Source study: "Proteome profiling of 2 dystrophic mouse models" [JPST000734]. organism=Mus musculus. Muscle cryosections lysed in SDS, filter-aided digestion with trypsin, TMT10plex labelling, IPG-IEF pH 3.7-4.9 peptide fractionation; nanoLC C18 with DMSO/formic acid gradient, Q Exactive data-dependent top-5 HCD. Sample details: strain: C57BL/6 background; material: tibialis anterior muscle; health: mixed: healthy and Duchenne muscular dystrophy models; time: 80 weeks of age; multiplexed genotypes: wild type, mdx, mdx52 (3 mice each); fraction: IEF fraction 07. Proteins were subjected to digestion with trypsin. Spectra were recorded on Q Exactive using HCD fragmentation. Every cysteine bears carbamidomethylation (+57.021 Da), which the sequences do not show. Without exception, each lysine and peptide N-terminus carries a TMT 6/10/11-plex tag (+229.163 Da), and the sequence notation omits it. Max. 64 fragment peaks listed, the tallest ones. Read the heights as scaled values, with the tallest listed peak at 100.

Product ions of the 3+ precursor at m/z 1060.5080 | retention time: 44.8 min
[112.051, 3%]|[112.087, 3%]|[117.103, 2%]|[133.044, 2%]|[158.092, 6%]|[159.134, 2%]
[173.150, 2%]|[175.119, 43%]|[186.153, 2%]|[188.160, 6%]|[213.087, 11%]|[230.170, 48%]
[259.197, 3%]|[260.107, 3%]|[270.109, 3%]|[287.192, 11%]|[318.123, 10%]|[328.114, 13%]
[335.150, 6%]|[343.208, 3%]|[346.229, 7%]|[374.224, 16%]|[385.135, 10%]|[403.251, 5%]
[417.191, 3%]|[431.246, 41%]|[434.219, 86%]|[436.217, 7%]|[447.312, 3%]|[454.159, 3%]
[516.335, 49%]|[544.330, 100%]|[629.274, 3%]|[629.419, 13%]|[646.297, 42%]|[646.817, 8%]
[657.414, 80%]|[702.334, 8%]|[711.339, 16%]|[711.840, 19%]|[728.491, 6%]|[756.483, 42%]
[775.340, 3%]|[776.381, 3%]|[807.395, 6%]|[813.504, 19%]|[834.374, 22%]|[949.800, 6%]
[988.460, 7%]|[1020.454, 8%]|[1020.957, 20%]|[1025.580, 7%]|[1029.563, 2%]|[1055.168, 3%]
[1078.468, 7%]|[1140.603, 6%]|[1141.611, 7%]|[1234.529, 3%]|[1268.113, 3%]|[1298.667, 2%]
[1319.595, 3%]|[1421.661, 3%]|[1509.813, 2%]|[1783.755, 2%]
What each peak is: 175.119: y1 +R, 335.150: y2 +C, 434.219: y3 +V, 646.297: y5 +PD, 775.340: y6 +E, 646.817: y8(2+) +CK, 1421.661: y9 +E, 711.339: y9(2+), 834.374: y11(2+) +MD, 1020.454: y15(2+), 287.192: b1 +G, 374.224: b2 +S, 431.246: b3 +G, 544.330: b4 +I, 657.414: b5 +I, 756.483: b6 +V, 813.504: b7 +G, 1025.580: b9 +PD, 1140.603: b10 +D, 158.092: y1-NH3, 318.123: y2-NH3, 417.191: y3-NH3, 629.274: y5-NH3, 702.334: y9-H2O(2+), 259.197: a1, 346.229: a2, 403.251: a3, 516.335: a4, 629.419: a5, 728.491: a6, 213.087: int. PD, 260.107: int. VC, 270.109: int. GPD, 328.114: int. PDD, 385.135: int. GPDD, 776.381: int. ECKE, 112.087: imm R-NH3, 133.044: imm C(cam), 230.170: cleaved tag, 711.840: y9(2+) 13C, 1141.611: b10 13C
Sequence: GSGIIVGPDDSAVDMDECKEPDVCR
Conf.: 99%
Modified residues: only the fixed ones
Chemical formula: C125[13C]8H217N33[15N]2O48S3
Error: +1.1 ppm
Backbone bonds with an ion: 17 of 24
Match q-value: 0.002
Neutral mass: 3178.502 Da